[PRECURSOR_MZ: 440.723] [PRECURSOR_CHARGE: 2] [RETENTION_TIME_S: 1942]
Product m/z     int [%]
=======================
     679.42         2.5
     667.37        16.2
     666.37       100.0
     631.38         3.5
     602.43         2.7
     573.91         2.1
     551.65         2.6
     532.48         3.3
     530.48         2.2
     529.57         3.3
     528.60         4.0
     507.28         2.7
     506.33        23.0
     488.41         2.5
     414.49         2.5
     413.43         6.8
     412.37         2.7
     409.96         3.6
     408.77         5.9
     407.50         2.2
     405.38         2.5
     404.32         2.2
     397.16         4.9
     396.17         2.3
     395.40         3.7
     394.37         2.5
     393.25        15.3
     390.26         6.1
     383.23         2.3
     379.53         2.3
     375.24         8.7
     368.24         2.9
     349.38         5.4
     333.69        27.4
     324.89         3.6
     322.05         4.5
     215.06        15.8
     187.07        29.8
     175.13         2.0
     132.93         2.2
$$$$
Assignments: 175.13 y1 +R | 393.25 y3 +AM(+15.99) | 506.33 y4 +L | 666.37 y5 +C(+57.02) | 333.69 y5(2+) | 390.26 y6(2+) +L | 215.06 b2 +TL | 375.24 b3 +C(+57.02) | 187.07 a2 | 394.37 y3 M+1 | 507.28 y4 M+1 | 667.37 y5 M+1
Possible identities:
  TLC(+57.02)LAM(+15.99)R (0.99)
PTMs: carbamidomethylation on C3 and oxidation on M6 | Molecular formula: C35H65N11O11S2 | Monoisotopic mass: 879.4306 Da | Explained intensity: 73% | Residues the ladder does not order: A5-M6

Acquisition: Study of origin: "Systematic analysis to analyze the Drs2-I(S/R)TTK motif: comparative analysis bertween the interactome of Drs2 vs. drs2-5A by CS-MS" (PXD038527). The sample comes from Saccharomyces cerevisiae. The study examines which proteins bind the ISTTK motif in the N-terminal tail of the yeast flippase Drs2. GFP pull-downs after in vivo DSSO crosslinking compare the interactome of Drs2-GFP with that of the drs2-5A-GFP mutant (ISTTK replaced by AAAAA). Sample conditions: material: cells; treatment: DSSO crosslinking 2.5 mM; extract: GFP-Trap pull-down. The digesting enzyme was trypsin. Acquisition details: instrument LTQ Orbitrap Velos, fragmentation CID. Fragment m/z values are accurate only to about 0.5.